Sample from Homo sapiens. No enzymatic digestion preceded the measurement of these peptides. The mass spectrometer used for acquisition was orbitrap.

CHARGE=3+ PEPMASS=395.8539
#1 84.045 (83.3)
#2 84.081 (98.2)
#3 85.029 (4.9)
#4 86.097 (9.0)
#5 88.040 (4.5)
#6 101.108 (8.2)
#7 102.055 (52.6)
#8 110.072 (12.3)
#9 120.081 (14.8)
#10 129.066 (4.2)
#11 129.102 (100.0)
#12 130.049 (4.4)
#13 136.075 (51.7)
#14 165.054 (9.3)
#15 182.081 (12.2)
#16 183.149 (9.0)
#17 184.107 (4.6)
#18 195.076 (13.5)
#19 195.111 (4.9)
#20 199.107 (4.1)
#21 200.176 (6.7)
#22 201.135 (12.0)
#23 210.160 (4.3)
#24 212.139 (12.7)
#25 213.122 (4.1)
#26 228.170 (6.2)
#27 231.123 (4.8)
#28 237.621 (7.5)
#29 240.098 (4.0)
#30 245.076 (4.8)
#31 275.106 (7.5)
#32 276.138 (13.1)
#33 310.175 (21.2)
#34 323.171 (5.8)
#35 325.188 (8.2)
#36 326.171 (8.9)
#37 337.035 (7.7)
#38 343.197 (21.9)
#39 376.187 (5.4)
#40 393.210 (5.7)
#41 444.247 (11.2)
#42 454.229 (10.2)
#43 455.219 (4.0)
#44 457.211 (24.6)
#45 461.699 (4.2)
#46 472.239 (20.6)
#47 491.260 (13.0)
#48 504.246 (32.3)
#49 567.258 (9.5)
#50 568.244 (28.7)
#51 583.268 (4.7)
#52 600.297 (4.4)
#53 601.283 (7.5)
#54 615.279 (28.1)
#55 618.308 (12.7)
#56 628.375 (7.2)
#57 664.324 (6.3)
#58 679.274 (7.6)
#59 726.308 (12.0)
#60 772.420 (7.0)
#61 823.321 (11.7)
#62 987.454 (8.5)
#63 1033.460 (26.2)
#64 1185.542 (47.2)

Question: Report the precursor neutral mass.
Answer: 1184.540 Da, from (m/z − 1.00728) × 3.

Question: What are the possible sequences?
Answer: KVDEEQM(+15.99)KY
Conf.: high, 99%
Other contenders: none in contention

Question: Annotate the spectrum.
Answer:
- imm. K-NH3, 84.081
- imm. E-H2O, 84.045
- imm. E, 102.055
- imm. Y, 136.075
- precursor, 1185.542
- y4-NH3, 568.244
- y3, 457.211
- b3, 343.197
- y2, 310.175
- b4, 472.239
- y1, 182.081
- a4, 444.247
- b4-H2O, 454.229
- y4-H2O, 567.258
- b3-NH3, 326.171
- b8-NH3, 987.454
- a1, 101.108
- b3-H2O, 325.188
- b5, 601.283
- a2, 200.176
- b2, 228.170
- y3-CH4SO, 393.210
- b5-H2O, 583.268
- imm. D, 88.040
- b2-H2O, 210.160

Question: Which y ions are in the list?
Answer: y1, y2 and y3.

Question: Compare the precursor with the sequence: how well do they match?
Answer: m/z (calc) = 395.8534; error = +1.3 ppm.